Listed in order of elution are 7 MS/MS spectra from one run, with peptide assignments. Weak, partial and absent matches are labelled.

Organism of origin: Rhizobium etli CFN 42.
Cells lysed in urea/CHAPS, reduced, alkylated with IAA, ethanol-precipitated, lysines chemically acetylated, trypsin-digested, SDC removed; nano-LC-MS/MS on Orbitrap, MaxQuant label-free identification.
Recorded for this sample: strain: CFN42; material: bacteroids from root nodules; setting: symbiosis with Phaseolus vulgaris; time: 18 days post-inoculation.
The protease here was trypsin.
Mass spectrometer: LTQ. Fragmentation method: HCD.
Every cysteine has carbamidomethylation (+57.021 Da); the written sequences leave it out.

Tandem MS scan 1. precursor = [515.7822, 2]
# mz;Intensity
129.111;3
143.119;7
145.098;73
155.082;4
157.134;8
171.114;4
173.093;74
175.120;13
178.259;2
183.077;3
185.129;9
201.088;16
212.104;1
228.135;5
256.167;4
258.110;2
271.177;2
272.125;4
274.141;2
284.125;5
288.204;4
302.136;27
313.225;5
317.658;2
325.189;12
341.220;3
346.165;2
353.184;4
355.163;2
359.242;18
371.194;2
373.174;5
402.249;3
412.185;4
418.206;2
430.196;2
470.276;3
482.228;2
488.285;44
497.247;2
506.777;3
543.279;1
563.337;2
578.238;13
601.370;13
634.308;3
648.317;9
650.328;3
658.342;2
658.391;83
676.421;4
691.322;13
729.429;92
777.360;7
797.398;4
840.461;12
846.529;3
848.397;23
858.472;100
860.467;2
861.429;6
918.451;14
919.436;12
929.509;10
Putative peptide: TAEAGIEALR
Estimated confidence: 99%
Calculated mass: 1029.5455 Da
Matched intensity: 78%
Cleavages seen: 9 of 9
Neutral mass: 1029.550 Da
Ion assignments: 858.472 [y8], 729.429 [y7], 658.391 [y6], 173.093 [b2], 145.098 [a2], 488.285 [y4], 302.136 [b3], 359.242 [y3], 201.088 [internal AE], 601.370 [y5], 175.120 [y1], 840.461 [y8-18], 929.509 [y9], 185.129 [internal AL], 157.134 [internal AL-28], 373.174 [b4], 284.125 [b3-18], 288.204 [y2], 272.125 [internal AEA], 155.082 [b2-18], 412.185 [b5-18], 183.077 [internal AE-18], 506.777 [precursor-18^2], 470.276 [y4-18], 430.196 [b5], 355.163 [b4-18], 371.194 [internal EAGI], 258.110 [internal EAG], 274.141 [a3], 271.177 [y2-17], 543.279 [b6]
Likely co-fragmented peptide: LGGLICNER (2+, m/z 516.27): 171.114 [b2], 228.135 [b3], 341.220 [b4], 418.206 [y3], 578.238 [y4], 691.322 [y5], 861.429 [y7], 918.451 [y8]

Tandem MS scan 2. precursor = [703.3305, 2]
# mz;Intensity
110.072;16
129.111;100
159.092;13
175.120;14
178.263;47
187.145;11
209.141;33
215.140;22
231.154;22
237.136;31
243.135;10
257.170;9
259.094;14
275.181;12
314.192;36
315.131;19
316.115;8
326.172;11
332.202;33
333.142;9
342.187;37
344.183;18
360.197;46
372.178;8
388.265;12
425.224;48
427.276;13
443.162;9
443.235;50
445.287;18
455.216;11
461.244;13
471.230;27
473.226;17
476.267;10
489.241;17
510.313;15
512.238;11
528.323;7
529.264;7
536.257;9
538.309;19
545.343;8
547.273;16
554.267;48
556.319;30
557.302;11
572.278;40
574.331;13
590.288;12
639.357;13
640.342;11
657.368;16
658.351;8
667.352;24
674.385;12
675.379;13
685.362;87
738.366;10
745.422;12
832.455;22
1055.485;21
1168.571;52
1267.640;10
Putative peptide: (pyro)-QMSPM(ox)SAEATVVR
Estimated confidence: 75%
Other candidates: (pyro)-QM(ox)SPMSAEATVVR (15%)
Positional isomers that this scan does not fully resolve.
Neutral mass: 1404.646 Da
Ion assignments (top candidate): 832.455 [y8], 175.120 [y1], 745.422 [y7], 674.385 [y6], 545.343 [y5]

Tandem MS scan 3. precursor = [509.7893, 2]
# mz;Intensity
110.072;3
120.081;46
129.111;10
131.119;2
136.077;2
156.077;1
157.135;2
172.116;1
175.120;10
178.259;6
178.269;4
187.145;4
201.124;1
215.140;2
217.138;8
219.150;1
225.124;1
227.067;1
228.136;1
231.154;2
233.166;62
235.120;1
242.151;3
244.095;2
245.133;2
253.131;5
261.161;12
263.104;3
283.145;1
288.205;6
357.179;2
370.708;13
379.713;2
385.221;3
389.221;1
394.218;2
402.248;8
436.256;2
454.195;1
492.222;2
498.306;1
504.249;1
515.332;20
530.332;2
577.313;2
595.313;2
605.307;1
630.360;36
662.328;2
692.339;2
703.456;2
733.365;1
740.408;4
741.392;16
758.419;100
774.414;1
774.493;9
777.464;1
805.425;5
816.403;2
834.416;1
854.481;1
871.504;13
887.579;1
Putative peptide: FLQDLNIR
Estimated confidence: 99%
Calculated mass: 1017.5607 Da
Matched intensity: 78%
Cleavages seen: 7 of 7
Neutral mass: 1017.564 Da
Ion assignments: 758.419 [y6], 233.166 [a2], 120.081 [immonium F], 630.360 [y5], 515.332 [y4], 741.392 [y6-17], 370.708 [y6-18^2], 871.504 [y7], 261.161 [b2], 175.120 [y1], 402.248 [y3], 288.205 [y2], 740.408 [y6-18], 242.151 [internal LQ], 385.221 [y3-17], 379.713 [y6^2], 244.095 [internal QD], 357.179 [internal LQD], 436.256 [y7^2], 389.221 [b3], 504.249 [b4], 498.306 [y4-17], 228.136 [internal LN], 854.481 [y7-17]

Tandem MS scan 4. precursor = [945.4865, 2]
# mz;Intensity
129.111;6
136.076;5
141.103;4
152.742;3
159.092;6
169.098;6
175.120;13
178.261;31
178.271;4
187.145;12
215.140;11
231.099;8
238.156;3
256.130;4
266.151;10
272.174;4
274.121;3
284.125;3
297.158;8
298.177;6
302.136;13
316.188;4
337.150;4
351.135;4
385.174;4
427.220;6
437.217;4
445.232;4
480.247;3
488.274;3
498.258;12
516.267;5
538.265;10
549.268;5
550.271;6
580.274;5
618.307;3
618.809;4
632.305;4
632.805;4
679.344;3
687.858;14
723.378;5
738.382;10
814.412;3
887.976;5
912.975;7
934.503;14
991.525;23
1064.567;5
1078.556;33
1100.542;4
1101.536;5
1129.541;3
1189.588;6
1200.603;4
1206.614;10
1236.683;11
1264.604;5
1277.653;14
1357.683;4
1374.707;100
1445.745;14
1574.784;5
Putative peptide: TLTEAPAQSGPVSITFDR
Estimated confidence: 99%
Calculated mass: 1888.9531 Da
Matched intensity: 69%
Cleavages seen: 13 of 17
Neutral mass: 1888.958 Da
Ion assignments: 1374.707 [y13], 1078.556 [y10], 991.525 [y9], 934.503 [y8], 687.858 [y13^2], 1445.745 [y14], 1277.653 [y12], 175.120 [y1], 302.136 [internal TEA], 187.145 [a2], 498.258 [b5-18], 215.140 [b2], 1206.614 [y11], 738.382 [y6], 538.265 [y4], 231.099 [internal TE], 297.158 [internal PAQ], 298.177 [b3-18], 427.220 [b4-18], 169.098 [internal AP], 1189.588 [y11-17], 723.378 [y14^2], 516.267 [b5], 1574.784 [y15], 1357.683 [y13-17], 437.217 [y3], 316.188 [b3], 141.103 [internal AP-28], 445.232 [b4], 284.125 [internal TEA-18], 679.344 [y13-17^2], 488.274 [a5]

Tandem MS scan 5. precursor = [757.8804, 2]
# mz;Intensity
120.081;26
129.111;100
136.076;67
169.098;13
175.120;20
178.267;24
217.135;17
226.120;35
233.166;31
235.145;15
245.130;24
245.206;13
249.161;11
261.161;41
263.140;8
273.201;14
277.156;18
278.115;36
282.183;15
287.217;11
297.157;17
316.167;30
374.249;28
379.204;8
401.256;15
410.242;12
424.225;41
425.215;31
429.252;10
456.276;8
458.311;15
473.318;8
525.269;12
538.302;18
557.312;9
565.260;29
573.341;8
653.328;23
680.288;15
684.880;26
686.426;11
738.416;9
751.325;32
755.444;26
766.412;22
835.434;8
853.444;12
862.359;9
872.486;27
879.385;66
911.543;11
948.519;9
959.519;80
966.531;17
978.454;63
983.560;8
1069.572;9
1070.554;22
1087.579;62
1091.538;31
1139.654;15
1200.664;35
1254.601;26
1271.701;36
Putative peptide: FLYLVQADGMAMR
Estimated confidence: 99%
Calculated mass: 1513.7421 Da
Matched intensity: 32%
Cleavages seen: 8 of 12
Neutral mass: 1513.746 Da
Ion assignments: 136.076 [immonium Y], 879.385 [y8], 978.454 [y9], 261.161 [b2], 424.225 [b3], 751.325 [y7], 233.166 [a2], 1091.538 [y10], 565.260 [y5], 1254.601 [y11], 120.081 [immonium F], 175.120 [y1], 680.288 [y6], 862.359 [y8-17]
Likely co-fragmented peptide: FPALQSGEIDVLAR (2+, m/z 758.41): 245.130 [b2], 316.167 [b3], 429.252 [b4], 458.311 [y4], 557.312 [b5], 573.341 [y5], 686.426 [y6], 872.486 [y8], 959.519 [y9], 1087.579 [y10], 1200.664 [y11], 1271.701 [y12]

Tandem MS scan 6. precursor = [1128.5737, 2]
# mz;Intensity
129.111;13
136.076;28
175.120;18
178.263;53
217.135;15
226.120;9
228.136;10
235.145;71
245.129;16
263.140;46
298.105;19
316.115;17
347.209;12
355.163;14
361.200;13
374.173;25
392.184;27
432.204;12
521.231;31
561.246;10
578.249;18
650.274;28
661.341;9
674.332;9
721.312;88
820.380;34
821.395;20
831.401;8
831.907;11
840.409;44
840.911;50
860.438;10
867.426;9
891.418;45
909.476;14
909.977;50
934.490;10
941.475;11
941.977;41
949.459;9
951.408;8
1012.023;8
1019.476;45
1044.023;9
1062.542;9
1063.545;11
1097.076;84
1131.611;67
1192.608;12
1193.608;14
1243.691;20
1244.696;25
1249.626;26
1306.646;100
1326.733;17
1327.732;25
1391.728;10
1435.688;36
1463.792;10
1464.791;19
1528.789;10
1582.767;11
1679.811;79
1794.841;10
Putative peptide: VAGFPQEHM(ox)LPVLFIECPR
Estimated confidence: 90%
Calculated mass: 2255.1231 Da
Matched intensity: 15%
Cleavages seen: 9 of 18
Neutral mass: 2255.133 Da
Ion assignments: 1327.732 [y11-64+i], 1244.696 [y10+i], 821.395 [y6], 1243.691 [y10], 175.120 [y1], 1326.733 [y11-64], 909.476 [y15-64^2], 432.204 [y3], 941.475 [y15^2], 1063.545 [b10-64+i], 934.490 [y7], 1463.792 [y12-64], 228.136 [b3], 561.246 [y4], 949.459 [b9-64], 1062.542 [b10-64], 674.332 [y5]

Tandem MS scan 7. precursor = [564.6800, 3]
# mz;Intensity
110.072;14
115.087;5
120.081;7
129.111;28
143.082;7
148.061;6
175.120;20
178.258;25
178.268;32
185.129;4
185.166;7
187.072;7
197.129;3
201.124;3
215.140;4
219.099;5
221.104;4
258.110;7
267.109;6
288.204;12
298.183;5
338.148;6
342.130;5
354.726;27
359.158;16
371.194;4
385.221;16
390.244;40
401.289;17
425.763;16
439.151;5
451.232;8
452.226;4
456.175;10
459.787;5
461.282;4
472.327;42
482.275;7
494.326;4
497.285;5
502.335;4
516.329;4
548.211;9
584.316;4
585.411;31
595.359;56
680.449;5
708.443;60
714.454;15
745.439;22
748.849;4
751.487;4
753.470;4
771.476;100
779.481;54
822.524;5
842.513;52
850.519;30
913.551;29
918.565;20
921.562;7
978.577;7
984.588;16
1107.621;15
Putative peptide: RLDPLLAAAGELAILR
Estimated confidence: 99%
Calculated mass: 1691.0094 Da
Matched intensity: 72%
Cleavages seen: 13 of 15
Neutral mass: 1691.018 Da
Ion assignments: 771.476 [y7], 708.443 [b6], 595.359 [b5], 779.481 [b7], 842.513 [y8], 472.327 [y4], 390.244 [b7^2], 585.411 [y5], 850.519 [b8], 913.551 [y9], 354.726 [b6^2], 175.120 [y1], 401.289 [y3], 425.763 [b8^2], 984.588 [y10], 385.221 [b3], 714.454 [y6], 1107.621 [b11], 288.204 [y2], 482.275 [b4], 187.072 [internal GE], 978.577 [b10], 258.110 [internal AGE], 143.082 [internal AA], 921.562 [b9], 115.087 [internal AA-28], 298.183 [b5^2], 680.449 [a6], 822.524 [a8], 461.282 [b9^2], 751.487 [a7], 371.194 [internal AGEL], 185.129 [internal LA], 753.470 [y7-18]